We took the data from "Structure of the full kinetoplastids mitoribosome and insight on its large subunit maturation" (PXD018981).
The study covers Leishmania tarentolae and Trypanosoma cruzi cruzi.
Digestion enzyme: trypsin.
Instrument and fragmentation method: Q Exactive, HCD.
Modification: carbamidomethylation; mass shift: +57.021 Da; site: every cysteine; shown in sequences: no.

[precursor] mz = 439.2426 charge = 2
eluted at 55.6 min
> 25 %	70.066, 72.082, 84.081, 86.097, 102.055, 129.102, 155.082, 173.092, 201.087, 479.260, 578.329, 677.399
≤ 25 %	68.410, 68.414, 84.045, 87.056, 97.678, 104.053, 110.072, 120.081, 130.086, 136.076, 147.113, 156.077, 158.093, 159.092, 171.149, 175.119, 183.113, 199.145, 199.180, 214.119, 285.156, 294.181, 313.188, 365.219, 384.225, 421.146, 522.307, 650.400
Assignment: AEVVNAFK (prob. 0.99)
PTMs: none | Chemical formula: C40H64N10O12 | Monoisotopic mass: 876.4705 Da | Mass error: +0.1 ppm | Share of listed intensity explained: 63% | Bonds covered: 6 of 7 | Observed mass: 876.471 Da | Residues whose order the peaks leave open: A1-E2
Fragment matches:
  72.082 immonium V
  84.045 immonium E-H2O
  84.081 immonium K-NH3
  87.056 immonium N
  102.055 immonium E
  120.081 immonium F
  129.102 y1-H2O
  130.086 y1-NH3
  147.113 y1
  171.149 int VV-CO
  173.092 a2
  199.145 int VV
  201.087 b2
  214.119 int VN
  285.156 int VNA
  294.181 y2
  313.188 int VVN
  365.219 y3
  384.225 int VVNA
  479.260 y4
  578.329 y5
  677.399 y6